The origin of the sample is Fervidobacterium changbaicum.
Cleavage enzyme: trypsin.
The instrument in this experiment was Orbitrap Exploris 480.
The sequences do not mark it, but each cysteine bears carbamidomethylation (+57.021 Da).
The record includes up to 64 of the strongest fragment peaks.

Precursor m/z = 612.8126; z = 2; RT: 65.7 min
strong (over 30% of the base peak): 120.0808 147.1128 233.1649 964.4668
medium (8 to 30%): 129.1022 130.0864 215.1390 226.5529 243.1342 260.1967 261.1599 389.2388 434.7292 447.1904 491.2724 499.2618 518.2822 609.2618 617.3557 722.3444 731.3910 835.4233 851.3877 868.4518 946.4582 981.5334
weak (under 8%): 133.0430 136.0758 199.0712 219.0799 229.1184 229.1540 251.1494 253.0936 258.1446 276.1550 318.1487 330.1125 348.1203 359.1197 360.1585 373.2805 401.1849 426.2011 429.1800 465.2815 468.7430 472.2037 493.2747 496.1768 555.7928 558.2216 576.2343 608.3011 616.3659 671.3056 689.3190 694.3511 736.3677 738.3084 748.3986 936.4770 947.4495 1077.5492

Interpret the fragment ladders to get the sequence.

Since the precursor at m/z 612.8126 has charge 2+, its neutral mass is 1223.611 Da.

y series from the C-terminal end, starting value H2O + H+ (19.018):
y1 147.1128: +128.0950 = K
y2 276.1550: +129.0422 = E
y3 389.2388: +113.0838 = L/I
y4 518.2822: +129.0434 = E
y5 617.3557: +99.0735 = V
y6 748.3986: +131.0429 = M
y7 835.4233: +87.0247 = S
y8 964.4668: +129.0435 = E
y9 1077.5492: +113.0824 = L/I
Taking the last y ion from MH+ leaves 147.07 = F

FIESMVEIEK is the matched peptide, and its calculated mass is 1223.611 Da. The masses do not tell L from I, so that choice is not read from the ladders.

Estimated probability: 99%
Fragment matches: {"imm(F)": 120.0808, "y_1-18": 129.1022, "y_1-17": 130.0864, "y_1": 147.1128, "internal IE-28": 215.1390, "internal SM": 219.0799, "internal VE": 229.1184, "a_2": 233.1649, "internal IE": 243.1342, "y_2-18": 258.1446, "b_2": 261.1599, "y_2": 276.1550, "internal SMV": 318.1487, "internal ESM-18": 330.1125, "internal ESM": 348.1203, "internal MVE": 360.1585, "y_3": 389.2388, "internal ESMV": 447.1904, "y_4": 518.2822, "y_5": 617.3557, "y_6": 748.3986, "y_7": 835.4233, "y_8-18": 946.4582, "y_8": 964.4668, "y_9": 1077.5492}